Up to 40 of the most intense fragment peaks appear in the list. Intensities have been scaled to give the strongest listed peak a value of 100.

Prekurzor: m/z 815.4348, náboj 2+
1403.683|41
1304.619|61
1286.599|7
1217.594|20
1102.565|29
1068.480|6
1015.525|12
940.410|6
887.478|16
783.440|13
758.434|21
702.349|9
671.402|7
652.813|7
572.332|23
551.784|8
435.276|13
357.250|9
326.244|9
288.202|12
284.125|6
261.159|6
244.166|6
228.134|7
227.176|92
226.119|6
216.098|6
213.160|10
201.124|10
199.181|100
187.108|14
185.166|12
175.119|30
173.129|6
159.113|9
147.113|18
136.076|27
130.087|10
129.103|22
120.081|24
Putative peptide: IIVSDSQESVHFLR [near certain]
Mods: none
Calculated monoisotopic mass: 1628.8522 Da
Precursor error: +1.7 ppm
Bonds covered: 12 of 13
Protein match: Splicing factor 3B subunit 3 (teg-4, O44985)
Residues whose order the peaks leave open: none
Fragment assignments: 120.081: F immonium, 159.113: int VS-CO, 175.119: y1, 185.166: int IV-CO, 187.108: int VS, 199.181: a2, 213.160: int IV, 216.098: int SQ, 227.176: b2, 261.159: int FL, 288.202: y2, 326.244: b3, 435.276: y3, 551.784: y9²⁺, 572.332: y4, 652.813: y11²⁺, 671.402: y5, 702.349: y12²⁺, 758.434: y6, 887.478: y7, 1015.525: y8, 1102.565: y9, 1217.594: y10, 1286.599: y11-H2O, 1304.619: y11, 1403.683: y12

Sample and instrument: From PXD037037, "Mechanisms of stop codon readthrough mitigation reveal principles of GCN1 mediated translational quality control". Species in the dataset: Caenorhabditis elegans and Homo sapiens. Enzyme: trypsin. Spectra from Q Exactive HF, fragmentation method HCD.